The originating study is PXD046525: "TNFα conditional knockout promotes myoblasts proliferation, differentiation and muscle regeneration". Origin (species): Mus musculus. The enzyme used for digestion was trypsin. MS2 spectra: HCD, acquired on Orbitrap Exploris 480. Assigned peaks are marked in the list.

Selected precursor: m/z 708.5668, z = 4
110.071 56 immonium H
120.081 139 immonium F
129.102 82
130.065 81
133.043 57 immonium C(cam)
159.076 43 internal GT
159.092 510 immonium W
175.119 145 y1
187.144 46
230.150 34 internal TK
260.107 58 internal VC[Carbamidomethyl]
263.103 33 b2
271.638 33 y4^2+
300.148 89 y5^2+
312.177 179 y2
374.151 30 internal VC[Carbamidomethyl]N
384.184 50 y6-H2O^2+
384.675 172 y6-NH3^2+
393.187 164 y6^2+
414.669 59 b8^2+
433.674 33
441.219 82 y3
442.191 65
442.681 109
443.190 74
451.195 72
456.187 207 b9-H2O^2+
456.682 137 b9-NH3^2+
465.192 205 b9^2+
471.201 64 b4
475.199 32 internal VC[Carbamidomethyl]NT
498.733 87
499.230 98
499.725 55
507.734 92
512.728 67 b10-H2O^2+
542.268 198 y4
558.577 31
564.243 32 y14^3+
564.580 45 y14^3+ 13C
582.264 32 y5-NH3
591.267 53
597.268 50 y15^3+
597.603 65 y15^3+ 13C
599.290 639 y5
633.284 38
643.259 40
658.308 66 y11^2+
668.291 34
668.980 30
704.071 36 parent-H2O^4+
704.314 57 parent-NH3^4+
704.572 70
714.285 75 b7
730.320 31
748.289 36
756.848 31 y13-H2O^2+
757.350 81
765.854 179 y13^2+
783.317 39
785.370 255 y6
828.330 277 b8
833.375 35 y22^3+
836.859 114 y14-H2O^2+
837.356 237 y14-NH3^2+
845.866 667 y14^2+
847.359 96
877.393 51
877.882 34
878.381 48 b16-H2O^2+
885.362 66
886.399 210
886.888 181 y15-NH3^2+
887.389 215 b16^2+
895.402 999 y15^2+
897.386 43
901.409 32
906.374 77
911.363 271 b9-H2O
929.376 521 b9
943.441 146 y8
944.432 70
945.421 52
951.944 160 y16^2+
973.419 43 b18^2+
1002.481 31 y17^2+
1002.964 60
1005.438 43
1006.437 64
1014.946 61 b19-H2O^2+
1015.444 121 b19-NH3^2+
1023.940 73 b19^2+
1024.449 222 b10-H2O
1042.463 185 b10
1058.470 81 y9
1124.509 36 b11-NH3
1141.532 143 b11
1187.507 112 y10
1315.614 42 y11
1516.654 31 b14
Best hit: FN[Deamidated]AHGDANTIVC[Carbamidomethyl]NTKEDGTWGTEHR
Match probability: 98%
Other possibilities: nothing close
Modified residues: deamidation on N2 and carbamidomethylation on C12 | Explained intensity: 81% | Backbone bonds with an ion: 20 of 24 | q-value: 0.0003 | Organism: Mus musculus | Stretches of unproven order: F1-N2, G5-A7, N13-T14